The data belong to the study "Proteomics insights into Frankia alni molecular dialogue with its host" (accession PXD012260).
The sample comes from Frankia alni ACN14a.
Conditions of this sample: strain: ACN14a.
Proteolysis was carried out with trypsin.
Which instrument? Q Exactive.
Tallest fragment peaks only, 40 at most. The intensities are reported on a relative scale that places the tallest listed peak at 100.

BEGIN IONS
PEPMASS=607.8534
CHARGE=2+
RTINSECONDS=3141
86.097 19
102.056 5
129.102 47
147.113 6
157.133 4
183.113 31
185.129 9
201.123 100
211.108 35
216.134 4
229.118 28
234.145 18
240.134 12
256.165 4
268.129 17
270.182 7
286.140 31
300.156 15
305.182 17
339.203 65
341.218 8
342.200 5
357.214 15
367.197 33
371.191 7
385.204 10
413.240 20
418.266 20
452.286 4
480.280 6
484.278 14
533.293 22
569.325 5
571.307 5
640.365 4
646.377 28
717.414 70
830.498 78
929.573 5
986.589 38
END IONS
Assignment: EVGVIAIDLASK - firm
Modified residues: none; Precursor error: +0.4 ppm; Explained intensity: 84%; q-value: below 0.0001; Source protein: ATP synthase subunit b (atpF, Q0RDB0); Residues: 145-156
Fragment assignments: imm L/I 86.097 | a1 102.056 | y1-H2O 129.102 | y1 147.113 | internal IA-CO 157.133 | internal IA 185.129 | a2 201.123 | b2-H2O 211.108 | y2-H2O 216.134 | b2 229.118 | y2 234.145 | internal VGV 256.165 | b3-H2O 268.129 | internal GVI 270.182 | b3 286.140 | internal AID 300.156 | y3 305.182 | internal GVIA 341.218 | internal IDL 342.200 | a4 357.214 | b4-H2O 367.197 | b4 385.204 | internal IAID 413.240 | y4 418.266 | b5-H2O 480.280 | y5 533.293 | b6 569.325 | y6 646.377 | y7 717.414 | y8 830.498 | y9 929.573 | y10 986.589